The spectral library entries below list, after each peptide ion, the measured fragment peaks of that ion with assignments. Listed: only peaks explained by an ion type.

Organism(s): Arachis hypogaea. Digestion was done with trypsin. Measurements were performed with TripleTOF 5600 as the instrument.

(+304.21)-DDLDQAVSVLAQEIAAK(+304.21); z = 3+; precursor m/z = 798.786
305.212 299 intact tag
329.143 114 internal-AQE
451.316 999 y1
522.359 382 y2
535.276 360 b2
593.388 442 y3
648.338 305 b3
706.475 243 y4
763.381 729 b4
835.516 99 y5
891.435 617 b5
944.455 106 b6-18
962.477 336 b6
1061.544 151 b7
1130.566 153 b8-18
1148.559 314 b8
1229.620 139 b9-18
1247.644 137 b9
1360.731 137 b10
Probability: 99%